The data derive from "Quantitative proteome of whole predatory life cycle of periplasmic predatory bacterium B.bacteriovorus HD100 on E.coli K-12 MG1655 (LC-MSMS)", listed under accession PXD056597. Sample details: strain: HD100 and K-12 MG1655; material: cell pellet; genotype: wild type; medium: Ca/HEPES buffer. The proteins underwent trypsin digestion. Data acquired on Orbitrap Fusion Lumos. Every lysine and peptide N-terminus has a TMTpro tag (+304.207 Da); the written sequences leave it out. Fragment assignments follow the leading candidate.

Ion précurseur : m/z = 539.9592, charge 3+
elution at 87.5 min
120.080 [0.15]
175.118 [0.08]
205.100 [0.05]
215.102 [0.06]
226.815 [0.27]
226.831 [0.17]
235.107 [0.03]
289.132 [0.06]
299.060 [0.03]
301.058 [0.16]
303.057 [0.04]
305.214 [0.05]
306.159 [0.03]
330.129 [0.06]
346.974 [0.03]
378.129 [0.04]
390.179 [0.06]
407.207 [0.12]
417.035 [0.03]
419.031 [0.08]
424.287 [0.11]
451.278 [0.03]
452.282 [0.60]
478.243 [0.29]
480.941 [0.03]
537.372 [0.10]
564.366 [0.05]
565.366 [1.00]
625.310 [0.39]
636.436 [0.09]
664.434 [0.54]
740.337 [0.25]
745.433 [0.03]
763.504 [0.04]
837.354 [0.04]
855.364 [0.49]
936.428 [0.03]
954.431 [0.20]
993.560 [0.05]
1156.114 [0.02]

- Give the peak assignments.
  imm(F)	120.080
y1+	175.118
int(VD)	215.102
y2-NH3+	289.132
whole tag	305.214
y2+	306.159
int(VDD)	330.129
int(DDF)	378.129
y3-NH3+	390.179
y3+	407.207
a1+	424.287
b1+	452.282
y4+	478.243
a2+	537.372
b2+	565.366
y5+	625.310
a3+	636.436
b3+	664.434
y6+	740.337
b4+	763.504
y7-H2O+	837.354
y7+	855.364
y8-H2O+	936.428
y8+	954.431
b6+	993.560

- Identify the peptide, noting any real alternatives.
  FLVVDDFATMR [very strong]

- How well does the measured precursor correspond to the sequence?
  A theoretical m/z of 539.9592 puts the error at 0.0 ppm.

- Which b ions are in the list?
  b1, b2, b3, b4 and b6.

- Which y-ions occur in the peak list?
  y1, y2, y3, y4, y5, y6, y7 and y8.

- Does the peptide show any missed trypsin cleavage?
  Missed sites: 0.